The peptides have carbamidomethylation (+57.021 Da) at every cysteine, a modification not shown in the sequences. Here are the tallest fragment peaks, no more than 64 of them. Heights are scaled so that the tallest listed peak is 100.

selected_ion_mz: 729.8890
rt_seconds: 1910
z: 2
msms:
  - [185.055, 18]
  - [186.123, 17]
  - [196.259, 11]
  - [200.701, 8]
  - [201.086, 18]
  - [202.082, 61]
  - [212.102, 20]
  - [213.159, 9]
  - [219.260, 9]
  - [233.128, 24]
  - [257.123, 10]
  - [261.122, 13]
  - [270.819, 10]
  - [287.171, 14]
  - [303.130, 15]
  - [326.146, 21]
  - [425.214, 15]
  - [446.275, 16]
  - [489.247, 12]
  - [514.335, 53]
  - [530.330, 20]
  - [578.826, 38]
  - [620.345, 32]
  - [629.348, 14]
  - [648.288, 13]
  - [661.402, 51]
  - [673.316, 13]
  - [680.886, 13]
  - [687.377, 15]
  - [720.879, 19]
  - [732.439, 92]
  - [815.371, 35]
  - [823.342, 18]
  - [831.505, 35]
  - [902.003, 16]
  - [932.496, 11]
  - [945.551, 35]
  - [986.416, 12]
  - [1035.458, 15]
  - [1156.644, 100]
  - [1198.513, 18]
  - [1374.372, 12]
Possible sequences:
1. SNTPNNVAFKVT(-h2o)GK - 40%
Neutral mass: 1457.763 Da
Explained peaks:
y11	1156.64
y7	732.44
b2	202.08
y5	514.34
y6	661.40
y11^2	578.83
y8	831.51
y9	945.55
y12-H2O^2	620.35
int PNN	326.15
int PN	212.10
parent-H2O^2	720.88
b2-NH3	185.06
y2-H2O	186.12
int VAFK	446.28
b3	303.13
int PNNV	425.21
y12^2	629.35
y3	287.17

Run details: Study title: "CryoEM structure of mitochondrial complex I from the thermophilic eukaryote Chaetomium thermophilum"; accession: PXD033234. The sample was obtained from Thermochaetoides thermophila. Conditions of this sample: material: purified mitochondrial complex I. Protease: trypsin. Fragmentation: HCD; instrument: Orbitrap Fusion Lumos.